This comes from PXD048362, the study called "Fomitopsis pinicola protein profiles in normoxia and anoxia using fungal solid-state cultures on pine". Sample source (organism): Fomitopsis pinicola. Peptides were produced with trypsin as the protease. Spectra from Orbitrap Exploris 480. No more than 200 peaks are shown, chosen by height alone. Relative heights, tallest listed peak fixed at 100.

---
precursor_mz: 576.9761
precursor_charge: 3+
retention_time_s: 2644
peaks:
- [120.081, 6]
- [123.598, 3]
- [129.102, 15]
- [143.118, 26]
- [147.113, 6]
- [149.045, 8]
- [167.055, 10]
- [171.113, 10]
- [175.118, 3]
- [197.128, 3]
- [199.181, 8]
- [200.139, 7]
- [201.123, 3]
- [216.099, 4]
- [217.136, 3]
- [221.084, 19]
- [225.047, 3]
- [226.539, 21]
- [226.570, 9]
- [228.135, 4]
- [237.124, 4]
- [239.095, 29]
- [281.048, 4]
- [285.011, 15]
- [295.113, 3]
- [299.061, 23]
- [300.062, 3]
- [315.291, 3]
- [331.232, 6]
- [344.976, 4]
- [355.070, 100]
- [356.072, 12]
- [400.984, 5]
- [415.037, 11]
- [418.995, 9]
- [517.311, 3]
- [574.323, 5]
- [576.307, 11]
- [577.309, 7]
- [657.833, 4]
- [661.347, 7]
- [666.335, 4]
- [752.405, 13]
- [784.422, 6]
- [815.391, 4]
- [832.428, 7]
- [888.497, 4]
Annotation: 147.113 y1, 331.232 y3, 574.323 y6, 661.347 y7, 832.428 y9, 666.335 y13++, 171.113 b2, 784.422 b7, 129.102 y1-H2O, 200.139 y2-H2O, 201.123 y2-NH3, 815.391 y9-NH3, 657.833 y13-NH3++, 143.118 a2, 216.099 SGA internal
Peptide candidates:
  AVNIKEELGNSGADLAK [99%]
Modified residues: none
Elemental formula: C73H125N21O27
Explained intensity: 24%
Measured neutral mass: 1727.906 Da
Residues whose order the peaks leave open: A1-V2, N3-I4, K5-E7, G9-N10, G12-D14, L15-A16